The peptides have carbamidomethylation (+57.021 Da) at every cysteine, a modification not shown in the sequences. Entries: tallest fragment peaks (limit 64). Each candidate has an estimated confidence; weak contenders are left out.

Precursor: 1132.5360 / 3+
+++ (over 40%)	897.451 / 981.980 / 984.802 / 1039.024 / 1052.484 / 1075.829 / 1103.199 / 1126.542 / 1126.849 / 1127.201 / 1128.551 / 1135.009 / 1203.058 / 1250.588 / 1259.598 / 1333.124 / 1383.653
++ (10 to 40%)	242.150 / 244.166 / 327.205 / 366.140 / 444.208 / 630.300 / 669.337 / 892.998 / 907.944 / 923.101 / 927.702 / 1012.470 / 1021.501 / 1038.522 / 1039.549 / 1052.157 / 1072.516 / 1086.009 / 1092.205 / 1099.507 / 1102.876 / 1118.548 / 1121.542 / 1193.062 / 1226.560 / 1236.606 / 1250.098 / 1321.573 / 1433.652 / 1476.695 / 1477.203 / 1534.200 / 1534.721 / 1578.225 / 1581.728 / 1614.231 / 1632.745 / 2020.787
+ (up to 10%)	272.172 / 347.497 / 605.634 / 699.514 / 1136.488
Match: unidentified

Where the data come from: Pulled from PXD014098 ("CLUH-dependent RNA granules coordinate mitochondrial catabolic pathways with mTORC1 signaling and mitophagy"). The origin of the sample is Mus musculus. Conditions of this sample: material: primary hepatocytes; genotype: liver-specific Cluh knockout. The protease used was trypsin. MS2 spectra: HCD, acquired on Q Exactive.